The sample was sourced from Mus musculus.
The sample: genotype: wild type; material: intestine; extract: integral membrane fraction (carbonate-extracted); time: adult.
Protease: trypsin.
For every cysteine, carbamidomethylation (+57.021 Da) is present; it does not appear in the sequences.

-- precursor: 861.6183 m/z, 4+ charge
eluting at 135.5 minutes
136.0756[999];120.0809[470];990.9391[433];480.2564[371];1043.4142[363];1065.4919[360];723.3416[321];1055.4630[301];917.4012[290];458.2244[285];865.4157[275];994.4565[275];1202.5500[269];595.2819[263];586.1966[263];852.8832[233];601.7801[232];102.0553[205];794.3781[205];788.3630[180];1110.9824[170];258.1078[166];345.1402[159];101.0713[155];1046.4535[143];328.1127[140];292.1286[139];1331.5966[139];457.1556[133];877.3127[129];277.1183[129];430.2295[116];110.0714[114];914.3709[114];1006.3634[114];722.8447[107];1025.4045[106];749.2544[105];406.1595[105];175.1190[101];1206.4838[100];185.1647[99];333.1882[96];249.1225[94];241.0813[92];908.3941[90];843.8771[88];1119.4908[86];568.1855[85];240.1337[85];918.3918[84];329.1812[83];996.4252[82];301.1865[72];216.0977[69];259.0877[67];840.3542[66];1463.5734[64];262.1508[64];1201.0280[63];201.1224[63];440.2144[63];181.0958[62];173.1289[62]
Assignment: LSGAEPDDEEYQEFEEMLEHAEAAQDFASR
Assignment confidence: very high
Error: +0.6 ppm
Intensity explained: 91%
Protein match: Vacuole membrane protein 1 (Vmp1, Q99KU0)
Location: 214-243
Protein's organism: Mus musculus
Fragment matches:
101.0713 Imm-Q
102.0553 Imm-E
110.0714 Imm-H
120.0809 Imm-F
136.0756 Imm-Y
173.1289 a2
175.1190 y1
201.1224 b2
216.0977 internal SGA
240.1337 b3-18
249.1225 internal EF-28
258.1078 internal QE
262.1508 y2
277.1183 internal EF
292.1286 internal YQ
301.1865 a4
328.1127 internal PDD
329.1812 b4
333.1882 y3
345.1402 internal SGAE
406.1595 internal EFE
430.2295 a5
440.2144 b5-18
457.1556 internal EPDD
458.2244 b5
480.2564 y4
586.1966 internal PDDEE
595.2819 y5
601.7801 y11^2+
722.8447 y13^2+
723.3416 y6
788.3630 y14^2+
794.3781 y7
843.8771 y15-18^2+
852.8832 y15^2+
865.4157 y8
908.3941 y16-18^2+
914.3709 b9
917.4012 y16^2+
990.9391 y17^2+
994.4565 y9
1025.4045 b10-18
1043.4142 b10
1046.4535 y18-18^2+
1055.4630 y18^2+
1065.4919 y10
1110.9824 y19-17^2+
1119.4908 y19^2+
1201.0280 y20^2+
1202.5500 y11
1206.4838 b11
1331.5966 y12
1463.5734 b13